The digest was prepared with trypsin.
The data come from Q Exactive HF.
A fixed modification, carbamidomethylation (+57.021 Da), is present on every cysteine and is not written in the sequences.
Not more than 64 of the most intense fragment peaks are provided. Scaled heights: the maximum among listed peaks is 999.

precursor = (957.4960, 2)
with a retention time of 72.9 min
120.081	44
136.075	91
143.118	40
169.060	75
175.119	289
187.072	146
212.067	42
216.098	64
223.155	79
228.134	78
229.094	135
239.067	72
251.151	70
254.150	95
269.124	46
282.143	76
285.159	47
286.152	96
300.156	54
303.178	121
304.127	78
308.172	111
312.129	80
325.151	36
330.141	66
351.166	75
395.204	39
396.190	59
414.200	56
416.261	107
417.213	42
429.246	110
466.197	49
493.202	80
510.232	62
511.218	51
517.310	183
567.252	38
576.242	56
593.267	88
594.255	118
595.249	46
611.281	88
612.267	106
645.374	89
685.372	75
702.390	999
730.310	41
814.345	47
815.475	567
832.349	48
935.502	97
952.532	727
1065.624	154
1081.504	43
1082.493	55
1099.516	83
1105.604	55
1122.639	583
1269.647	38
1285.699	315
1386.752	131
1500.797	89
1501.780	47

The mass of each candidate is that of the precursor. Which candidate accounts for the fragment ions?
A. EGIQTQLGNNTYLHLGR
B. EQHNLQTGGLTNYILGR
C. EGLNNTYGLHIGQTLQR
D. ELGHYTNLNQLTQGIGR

The answer is EGLNNTYGLHIGQTLQR, option C. How many b and y ions does each candidate match? 3 for A, 1 for B, 17 for C and 2 for D.

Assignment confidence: high
Interpreted peaks:
| m/z | ion |
|---|---|
| 136.075 | Imm-Y |
| 169.060 | b(2)-H2O |
| 175.119 | y(1) |
| 187.072 | b(2) |
| 216.098 | internal NT |
| 223.155 | internal LH-CO |
| 228.134 | internal LN |
| 229.094 | internal NN |
| 251.151 | internal LH |
| 282.143 | b(3)-H2O |
| 285.159 | internal GLN |
| 286.152 | y(2)-NH3 |
| 300.156 | b(3) |
| 303.178 | y(2) |
| 308.172 | internal GLH |
| 312.129 | internal NNT-H2O |
| 330.141 | internal NNT |
| 396.190 | b(4)-H2O |
| 414.200 | b(4) |
| 416.261 | y(3) |
| 493.202 | internal NNTY |
| 510.232 | b(5)-H2O |
| 511.218 | b(5)-NH3 |
| 517.310 | y(4) |
| 611.281 | b(6)-H2O |
| 612.267 | b(6)-NH3 |
| 645.374 | y(5) |
| 702.390 | y(6) |
| 815.475 | y(7) |
| 832.349 | b(8)-NH3 |
| 935.502 | y(8)-NH3 |
| 952.532 | y(8) |
| 1065.624 | y(9) |
| 1081.504 | b(10)-H2O |
| 1082.493 | b(10)-NH3 |
| 1099.516 | b(10) |
| 1105.604 | y(10)-NH3 |
| 1122.639 | y(10) |
| 1285.699 | y(11) |
| 1386.752 | y(12) |
| 1500.797 | y(13) |